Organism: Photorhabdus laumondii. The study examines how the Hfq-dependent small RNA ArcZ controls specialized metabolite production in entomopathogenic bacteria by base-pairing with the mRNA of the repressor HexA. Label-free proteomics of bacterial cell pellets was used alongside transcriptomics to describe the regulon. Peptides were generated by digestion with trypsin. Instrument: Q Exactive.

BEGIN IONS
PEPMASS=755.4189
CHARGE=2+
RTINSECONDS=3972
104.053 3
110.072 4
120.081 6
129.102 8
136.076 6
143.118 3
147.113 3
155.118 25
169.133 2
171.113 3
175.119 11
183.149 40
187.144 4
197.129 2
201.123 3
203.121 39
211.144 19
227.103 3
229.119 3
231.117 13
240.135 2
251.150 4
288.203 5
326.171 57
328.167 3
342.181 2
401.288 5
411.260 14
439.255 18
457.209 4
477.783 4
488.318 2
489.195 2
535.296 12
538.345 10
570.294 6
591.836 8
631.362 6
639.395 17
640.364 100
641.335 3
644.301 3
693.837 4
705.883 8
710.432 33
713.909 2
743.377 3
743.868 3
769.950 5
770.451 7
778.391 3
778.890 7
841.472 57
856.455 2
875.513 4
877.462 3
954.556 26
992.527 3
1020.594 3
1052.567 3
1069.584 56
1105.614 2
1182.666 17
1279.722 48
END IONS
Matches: {"VMPLDIMATHLLR": "99%"}
Modified residues: none; Mass error: +1.7 ppm; Bond coverage: 12 of 12; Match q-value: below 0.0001; From protein: Na(+)-translocating NADH-quinone reductase subunit A (nqrA, Q7N7F4); Protein's organism: Photorhabdus laumondii; Neutral mass: 1508.823 Da; Stretches of unproven order: none
Assigned peaks: y1 = 175.119, y2 = 288.203, y3 = 401.288, y4 = 538.345, y5 = 639.395, y6 = 710.432, y7 = 841.472, y8 = 954.556, y8^2 = 477.783, y9 = 1069.584, y9^2 = 535.296, y10 = 1182.666, y10^2 = 591.836, y11 = 1279.722, y11^2 = 640.364, y12^2 = 705.883, b2 = 231.117, b3 = 328.167, y11-H2O^2 = 631.362, a2 = 203.121, internal PL-CO = 183.149, internal LD-CO = 201.123, internal PL = 211.144, internal LD = 229.119, internal HL = 251.150, internal PLD = 326.171, internal MPL = 342.181, internal PLDI = 439.255, internal MPLD = 457.209, internal PLDIM = 570.294, internal PLDIMA = 641.335, immonium M = 104.053, immonium H = 110.072